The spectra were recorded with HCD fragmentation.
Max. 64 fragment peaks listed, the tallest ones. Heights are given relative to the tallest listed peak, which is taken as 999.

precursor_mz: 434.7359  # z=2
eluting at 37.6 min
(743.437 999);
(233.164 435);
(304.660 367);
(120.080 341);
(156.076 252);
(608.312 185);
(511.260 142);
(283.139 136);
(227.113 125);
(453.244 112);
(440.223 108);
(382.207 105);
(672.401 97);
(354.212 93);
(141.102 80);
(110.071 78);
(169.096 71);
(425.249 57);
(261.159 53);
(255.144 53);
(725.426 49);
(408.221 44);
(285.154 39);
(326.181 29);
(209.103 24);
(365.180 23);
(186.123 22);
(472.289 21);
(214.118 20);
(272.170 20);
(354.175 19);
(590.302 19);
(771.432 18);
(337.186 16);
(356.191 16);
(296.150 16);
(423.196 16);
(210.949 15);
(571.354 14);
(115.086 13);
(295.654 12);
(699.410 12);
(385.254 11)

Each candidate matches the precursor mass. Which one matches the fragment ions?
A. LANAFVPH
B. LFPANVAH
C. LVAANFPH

B
Ion matches (b and y): 1 for A, 8 for B and 1 for C.

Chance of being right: 0.99
Peaks accounted for: a2 (233.16), y6^2 (304.66), immonium F (120.08), y1 (156.08), y6 (608.31), y5 (511.26), int PAN (283.14), y2 (227.11), int PANVA (453.24), y4 (440.22), int PANV (382.21), int PA-28 (141.10), immonium H (110.07), int PA (169.10), b2 (261.16), int ANV (285.15), y3 (326.18), y2-18 (209.10), int NV-28 (186.12), int NV (214.12), int ANVA (356.19), y6-17^2 (296.15), y4-17 (423.20)